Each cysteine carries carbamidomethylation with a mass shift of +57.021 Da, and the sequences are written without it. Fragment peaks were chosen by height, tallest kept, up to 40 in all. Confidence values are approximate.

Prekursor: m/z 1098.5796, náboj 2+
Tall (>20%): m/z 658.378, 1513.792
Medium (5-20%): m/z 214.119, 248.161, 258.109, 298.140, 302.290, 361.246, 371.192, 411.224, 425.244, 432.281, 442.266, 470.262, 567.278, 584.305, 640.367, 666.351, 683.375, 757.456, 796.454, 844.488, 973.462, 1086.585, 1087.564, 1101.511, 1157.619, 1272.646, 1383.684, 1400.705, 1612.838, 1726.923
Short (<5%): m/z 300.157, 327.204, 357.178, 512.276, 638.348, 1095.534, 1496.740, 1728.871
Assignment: AGELVNVLQDANQSVPEALTK
Probability: 99%
Modified residues: none; Elemental formula: C94H158N26O34; Monoisotopic mass: 2195.1434 Da; Mass error: +0.6 ppm; Explained intensity: 84%; Cleavages seen: 15 of 20; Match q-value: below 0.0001; Source protein: RNA helicase (Esi_0013_0199, D8LEE8); Residues: 527-547; Organism: Ectocarpus siliculosus; Neutral mass: 2195.145 Da; Order not fixed by the main ion series: A1-E3, N12-Q13, P16-E17, T20-K21
Identified fragments: y_2 (248.161), y_3 (361.246), y_4 (432.281), y_6 (658.378), y_7 (757.456), y_8 (844.488), y_10 (1086.585), y_11 (1157.619), y_12 (1272.646), y_13 (1400.705), y_14 (1513.792), b_3 (258.109), b_4 (371.192), b_5 (470.262), b_6 (584.305), b_7 (683.375), b_8 (796.454), y_6-H2O (640.367), y_13-NH3 (1383.684), b_6-NH3 (567.278), b_7-NH3 (666.351), a_5 (442.266), int(VN) (214.119), int(PEA) (298.140), int(GEL) (300.157), int(LVN) (327.204), int(LQD) (357.178), int(PEAL) (411.224), int(PEALT) (512.276)

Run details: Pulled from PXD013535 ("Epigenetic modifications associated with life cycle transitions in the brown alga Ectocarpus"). Sample origin: Ectocarpus siliculosus. Peptides were generated by digestion with trypsin. Tandem mass spectra were obtained on Q Exactive HF-X by means of HCD fragmentation.